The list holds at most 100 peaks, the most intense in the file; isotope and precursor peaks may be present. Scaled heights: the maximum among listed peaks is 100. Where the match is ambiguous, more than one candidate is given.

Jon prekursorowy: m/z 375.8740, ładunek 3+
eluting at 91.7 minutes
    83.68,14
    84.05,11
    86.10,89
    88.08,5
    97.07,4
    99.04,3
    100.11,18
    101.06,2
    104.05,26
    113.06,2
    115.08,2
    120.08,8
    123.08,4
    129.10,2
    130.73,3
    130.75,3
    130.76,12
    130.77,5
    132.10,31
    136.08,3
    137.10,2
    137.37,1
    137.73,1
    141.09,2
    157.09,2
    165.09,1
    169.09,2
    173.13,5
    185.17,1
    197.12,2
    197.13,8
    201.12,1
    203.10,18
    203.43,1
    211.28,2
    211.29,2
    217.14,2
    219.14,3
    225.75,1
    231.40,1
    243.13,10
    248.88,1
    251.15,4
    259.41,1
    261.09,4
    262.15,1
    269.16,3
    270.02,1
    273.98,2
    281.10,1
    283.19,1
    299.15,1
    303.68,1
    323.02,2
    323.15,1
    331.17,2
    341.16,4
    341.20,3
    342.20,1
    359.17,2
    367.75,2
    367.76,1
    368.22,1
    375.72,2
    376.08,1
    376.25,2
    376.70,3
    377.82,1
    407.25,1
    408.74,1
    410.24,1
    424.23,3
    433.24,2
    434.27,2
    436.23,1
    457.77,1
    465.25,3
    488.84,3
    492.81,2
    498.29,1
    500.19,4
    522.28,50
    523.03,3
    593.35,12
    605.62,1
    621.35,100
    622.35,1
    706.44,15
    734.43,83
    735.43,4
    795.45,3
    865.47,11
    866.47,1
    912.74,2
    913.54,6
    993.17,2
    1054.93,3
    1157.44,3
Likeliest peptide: RLHDVLMEL [secure, 99%]
Elemental formula: C49H84N14O14S
Monoisotopic mass: 1124.6012 Da
Matched intensity: 67%
From protein: Utrophin (UTRN, P46939)
Fragment assignments: 621.35 (b5), 86.10 (Imm-L/I), 734.43 (b6), 522.28 (b4), 132.10 (y1), 104.05 (Imm-M), 706.44 (a6), 593.35 (a5), 84.05 (Imm-E-18), 865.47 (b7), 243.13 (y2-18), 261.09 (int(ME)), 735.43 (b6 13C), 251.15 (int(LH)), 424.23 (b7-18^2), 465.25 (int(LHDV)), 433.24 (b7^2), 407.25 (b3), 866.47 (b7 13C), 622.35 (b5 13C)

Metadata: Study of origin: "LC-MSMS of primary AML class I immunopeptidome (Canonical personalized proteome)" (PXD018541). The sample under study is from Homo sapiens. The study sought tumor-specific antigens for an anti-leukemia vaccine by deep profiling of MHC class I-presented peptides from primary acute myeloid leukemia samples of 19 patients. Immunopeptidomes were searched against personalized canonical proteomes derived from each patient's RNA sequencing. One patient sample was expanded as a xenograft tumor in immunodeficient mice. Recorded for this sample: material: xenograft tumor from NSG mouse; clinical group: acute myeloid leukemia; extract: MHC class I peptides. The peptides were analyzed without enzymatic digestion. The instrument in this experiment was Q Exactive HF.